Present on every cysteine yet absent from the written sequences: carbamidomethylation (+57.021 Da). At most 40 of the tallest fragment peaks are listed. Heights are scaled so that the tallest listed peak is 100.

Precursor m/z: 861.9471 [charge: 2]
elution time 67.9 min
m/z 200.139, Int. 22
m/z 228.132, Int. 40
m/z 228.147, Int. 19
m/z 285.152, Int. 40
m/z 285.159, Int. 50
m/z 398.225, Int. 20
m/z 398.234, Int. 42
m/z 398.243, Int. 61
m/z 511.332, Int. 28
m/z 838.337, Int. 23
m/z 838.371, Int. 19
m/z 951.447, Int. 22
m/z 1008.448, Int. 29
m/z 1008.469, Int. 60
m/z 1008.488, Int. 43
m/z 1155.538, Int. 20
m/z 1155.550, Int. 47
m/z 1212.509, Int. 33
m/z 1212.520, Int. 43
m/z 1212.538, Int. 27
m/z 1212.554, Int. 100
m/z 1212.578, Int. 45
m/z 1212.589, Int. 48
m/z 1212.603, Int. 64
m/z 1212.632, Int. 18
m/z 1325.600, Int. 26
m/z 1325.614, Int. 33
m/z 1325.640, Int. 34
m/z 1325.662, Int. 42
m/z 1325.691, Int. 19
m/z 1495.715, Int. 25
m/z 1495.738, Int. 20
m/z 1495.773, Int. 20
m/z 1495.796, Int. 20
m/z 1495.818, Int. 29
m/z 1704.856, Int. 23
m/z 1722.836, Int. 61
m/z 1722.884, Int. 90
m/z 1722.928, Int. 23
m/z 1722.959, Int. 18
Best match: NLGLLGFGLYNGQDNK
Estimated confidence: 99%
Mods: none; Theoretical neutral mass: 1721.8737 Da; Precursor mass error: +3.5 ppm; Intensity explained: 33%; Bond coverage: 8 of 15; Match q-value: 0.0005
Peak labels: 200.139 [a2] | 228.132 [b2] | 285.159 [b3] | 398.243 [b4] | 511.332 [b5] | 838.371 [y7] | 951.447 [y8] | 1008.469 [y9] | 1155.538 [y10] | 1212.554 [y11] | 1325.640 [y12] | 1495.738 [y14]

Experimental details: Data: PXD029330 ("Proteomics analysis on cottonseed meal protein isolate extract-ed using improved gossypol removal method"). The biological source of the sample is Gossypium hirsutum. Proteolytic enzyme: trypsin. The experiment used TripleTOF 6600 as its mass spectrometer.